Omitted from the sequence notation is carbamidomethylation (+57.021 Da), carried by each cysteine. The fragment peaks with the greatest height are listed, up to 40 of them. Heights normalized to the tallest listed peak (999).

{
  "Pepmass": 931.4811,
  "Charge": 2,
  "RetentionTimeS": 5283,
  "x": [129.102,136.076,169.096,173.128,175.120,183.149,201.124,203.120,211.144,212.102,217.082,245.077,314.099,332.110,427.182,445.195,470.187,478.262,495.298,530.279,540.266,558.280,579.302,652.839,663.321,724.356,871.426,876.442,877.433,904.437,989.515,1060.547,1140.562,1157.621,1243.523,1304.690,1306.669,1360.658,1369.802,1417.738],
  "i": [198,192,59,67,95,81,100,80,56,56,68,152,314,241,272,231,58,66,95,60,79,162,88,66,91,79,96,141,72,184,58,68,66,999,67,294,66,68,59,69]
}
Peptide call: DESLLFPAINVNDSVTK (secure)
Molecular formula: C82H132N20O29 | Calculated mass: 1860.9469 Da | Precursor error: +0.4 ppm | Explained intensity: 70% | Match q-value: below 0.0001 | Source protein: Adenosylhomocysteinase (SAH1, D7G8Q4) | Residues: 215-231 | Precursor neutral mass: 1860.948 Da
What each peak is:
m/z 129.102: y1-H2O
m/z 169.096: PA internal
m/z 173.128: SL-CO internal
m/z 201.124: SL internal
m/z 217.082: a2
m/z 245.077: b2
m/z 314.099: b3-H2O
m/z 332.110: b3
m/z 427.182: b4-H2O
m/z 445.195: b4
m/z 530.279: a5
m/z 540.266: b5-H2O
m/z 558.280: b5
m/z 579.302: y11²⁺
m/z 652.839: y12²⁺
m/z 663.321: y6
m/z 876.442: y8
m/z 989.515: y9
m/z 1060.547: y10
m/z 1157.621: y11
m/z 1304.690: y12

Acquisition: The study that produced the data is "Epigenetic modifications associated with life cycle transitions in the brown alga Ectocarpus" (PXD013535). The material is from Ectocarpus siliculosus. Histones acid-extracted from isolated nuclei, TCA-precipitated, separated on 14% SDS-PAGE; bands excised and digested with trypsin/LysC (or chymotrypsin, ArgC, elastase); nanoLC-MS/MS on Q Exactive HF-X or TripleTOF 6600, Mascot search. Sample details: strain: Ec32; material: histones from isolated nuclei; extract: acid-extracted histones, SDS-PAGE gel band, protease digest. Digested with trypsin. Note that the data were acquired on Q Exactive HF-X with HCD fragmentation.